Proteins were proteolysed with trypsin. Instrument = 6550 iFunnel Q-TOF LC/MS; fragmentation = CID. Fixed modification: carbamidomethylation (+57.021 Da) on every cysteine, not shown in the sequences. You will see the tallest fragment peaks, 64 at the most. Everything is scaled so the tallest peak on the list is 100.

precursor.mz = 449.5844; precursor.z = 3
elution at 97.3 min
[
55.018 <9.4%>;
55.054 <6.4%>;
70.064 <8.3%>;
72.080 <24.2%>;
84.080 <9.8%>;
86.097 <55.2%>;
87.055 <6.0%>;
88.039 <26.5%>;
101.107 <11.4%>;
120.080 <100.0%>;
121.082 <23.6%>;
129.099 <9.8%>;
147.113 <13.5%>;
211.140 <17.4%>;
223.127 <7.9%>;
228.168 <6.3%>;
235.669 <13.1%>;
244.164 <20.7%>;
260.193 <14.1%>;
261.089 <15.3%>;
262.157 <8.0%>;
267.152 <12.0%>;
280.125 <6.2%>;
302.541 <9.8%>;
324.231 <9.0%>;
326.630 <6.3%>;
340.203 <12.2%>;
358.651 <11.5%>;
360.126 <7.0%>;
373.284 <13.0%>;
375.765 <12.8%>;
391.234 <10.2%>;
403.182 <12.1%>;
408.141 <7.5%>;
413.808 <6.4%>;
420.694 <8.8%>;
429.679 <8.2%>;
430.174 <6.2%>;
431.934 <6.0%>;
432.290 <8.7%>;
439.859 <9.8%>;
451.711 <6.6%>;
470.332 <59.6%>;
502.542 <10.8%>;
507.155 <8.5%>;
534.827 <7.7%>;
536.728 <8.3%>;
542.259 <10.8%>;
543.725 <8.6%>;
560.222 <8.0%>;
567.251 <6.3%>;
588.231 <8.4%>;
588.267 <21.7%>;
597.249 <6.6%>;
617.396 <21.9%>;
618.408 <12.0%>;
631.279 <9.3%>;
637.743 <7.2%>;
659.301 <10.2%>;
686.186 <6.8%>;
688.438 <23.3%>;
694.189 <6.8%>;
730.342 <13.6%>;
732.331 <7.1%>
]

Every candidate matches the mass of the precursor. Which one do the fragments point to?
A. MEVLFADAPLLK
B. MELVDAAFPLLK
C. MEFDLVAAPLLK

B = MELVDAAFPLLK.

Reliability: firm
Fragment annotation: immonium P at 70.064; immonium V at 72.080; immonium K-NH3 at 84.080; immonium L/I at 86.097; immonium D at 88.039; immonium K at 101.107; immonium F at 120.080; immonium F iso1 at 121.082; y1 at 147.113; y4^2 at 235.669; y2 at 260.193; b2 at 261.089; y3 at 373.284; y4 at 470.332; y10-H2O^2 at 534.827; b5 at 588.267; y5 at 617.396; b6 at 659.301; y6 at 688.438; b7 at 730.342